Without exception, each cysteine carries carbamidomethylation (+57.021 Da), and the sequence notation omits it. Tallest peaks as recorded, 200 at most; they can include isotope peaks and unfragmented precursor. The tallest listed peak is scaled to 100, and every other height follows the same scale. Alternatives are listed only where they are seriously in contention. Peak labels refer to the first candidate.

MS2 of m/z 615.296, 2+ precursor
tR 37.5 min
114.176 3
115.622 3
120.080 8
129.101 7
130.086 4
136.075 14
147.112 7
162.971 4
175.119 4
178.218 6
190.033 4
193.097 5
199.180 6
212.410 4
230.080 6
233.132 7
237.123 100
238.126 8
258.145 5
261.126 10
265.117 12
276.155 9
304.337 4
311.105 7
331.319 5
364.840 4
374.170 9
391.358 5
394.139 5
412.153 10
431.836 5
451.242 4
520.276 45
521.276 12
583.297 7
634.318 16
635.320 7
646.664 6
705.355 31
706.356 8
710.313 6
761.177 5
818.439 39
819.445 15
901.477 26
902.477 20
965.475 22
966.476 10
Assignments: a2 = 237.123, y4 = 520.276, y7 = 818.439, y6 = 705.355, y8-CH4SO = 901.477, y8 = 965.475, y8-CH4SO iso1 = 902.477, y5 = 634.318, y7 iso1 = 819.445, immonium Y = 136.075, b2 = 265.117, y4 iso1 = 521.276, b3 = 412.153, internal-M(+15.99)L = 261.126, y8 iso1 = 966.476, y2 = 276.155, internal-PFE = 374.170, a2 iso1 = 238.126, immonium F = 120.080, y6 iso1 = 706.356, y1 = 147.112, internal-M(+15.99)L-CO = 233.132, y5 iso1 = 635.320, y1-H2O = 129.101, internal-YM(+15.99) = 311.105, p-CH4SO++ = 583.297, b6 = 710.313, b3-H2O = 394.139, y2-H2O = 258.145, y1-NH3 = 130.086
Putative peptide: TYM(+15.99)LANPFEK - 0.99
Formula: C56H84N12O17S; Share of listed intensity explained: 86%; Bond coverage: 7 of 9; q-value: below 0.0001; Taxon: Flavobacterium johnsoniae; Residues the ladder does not order: T1-Y2, P7-F8

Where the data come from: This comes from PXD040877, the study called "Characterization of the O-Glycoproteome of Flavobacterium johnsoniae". Sample from Flavobacterium johnsoniae UW101. Sample conditions: strain: UW101; extract: SDS-PAGE gel bands, trypsin digest. The proteins had been digested by trypsin. The data come from Orbitrap Fusion Lumos.